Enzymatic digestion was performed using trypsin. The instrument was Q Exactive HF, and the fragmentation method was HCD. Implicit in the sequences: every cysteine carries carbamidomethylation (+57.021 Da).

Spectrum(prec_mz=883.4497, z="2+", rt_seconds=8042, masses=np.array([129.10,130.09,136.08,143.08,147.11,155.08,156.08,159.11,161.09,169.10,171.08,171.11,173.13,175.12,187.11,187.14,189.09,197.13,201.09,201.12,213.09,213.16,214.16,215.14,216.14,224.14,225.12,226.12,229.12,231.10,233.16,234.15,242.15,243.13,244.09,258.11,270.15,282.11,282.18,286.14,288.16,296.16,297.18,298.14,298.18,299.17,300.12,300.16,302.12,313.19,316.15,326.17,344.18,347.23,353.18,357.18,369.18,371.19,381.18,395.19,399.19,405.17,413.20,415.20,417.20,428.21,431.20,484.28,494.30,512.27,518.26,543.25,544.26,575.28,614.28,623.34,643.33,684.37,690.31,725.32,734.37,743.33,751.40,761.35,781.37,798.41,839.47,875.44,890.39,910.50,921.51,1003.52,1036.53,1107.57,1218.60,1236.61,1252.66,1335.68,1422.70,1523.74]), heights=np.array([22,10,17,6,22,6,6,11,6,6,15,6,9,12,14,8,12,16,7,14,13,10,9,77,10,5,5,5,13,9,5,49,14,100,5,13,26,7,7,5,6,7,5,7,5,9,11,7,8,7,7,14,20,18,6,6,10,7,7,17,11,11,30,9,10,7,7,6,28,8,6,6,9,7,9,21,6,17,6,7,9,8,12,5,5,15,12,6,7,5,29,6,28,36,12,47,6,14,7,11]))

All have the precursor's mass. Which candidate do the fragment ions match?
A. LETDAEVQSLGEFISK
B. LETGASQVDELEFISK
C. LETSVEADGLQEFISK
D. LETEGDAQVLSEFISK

Choose C, LETSVEADGLQEFISK. b and y ions with a match: 9 for A, 9 for B, 14 for C and 9 for D.

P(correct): 0.99
Labelled peaks:
129.10,y1-H2O
130.09,y1-NH3
147.11,y1
159.11,internal SV-CO
161.09,internal TS-CO
169.10,internal SV-H2O
171.08,internal TS-H2O
171.11,internal GL
173.13,internal IS-CO
187.11,internal SV
189.09,internal TS
201.09,internal EA
201.12,internal IS
213.09,internal ET-H2O
214.16,internal LQ-CO
215.14,a2
216.14,y2-H2O
225.12,b2-H2O
229.12,internal VE
231.10,internal ET
234.15,y2
242.15,internal LQ
243.13,b2
244.09,internal ADG
258.11,internal QE
270.15,internal TSV-H2O
286.14,internal DGL
288.16,internal TSV
298.14,internal SVE-H2O
299.17,internal GLQ
300.16,internal VEA
316.15,internal SVE
326.17,b3-H2O
344.18,b3
347.23,y3
353.18,internal LQE-H2O
357.18,internal ADGL
371.19,internal LQE
405.17,internal QEF
413.20,b4-H2O
417.20,internal ETSV
428.21,internal GLQE
494.30,y4
512.27,b5-H2O
518.26,internal LQEF
623.34,y5
734.37,y6-NH3
751.40,y6
921.51,y8
1036.53,y9
1107.57,y10
1218.60,y11-H2O
1236.61,y11
1335.68,y12
1422.70,y13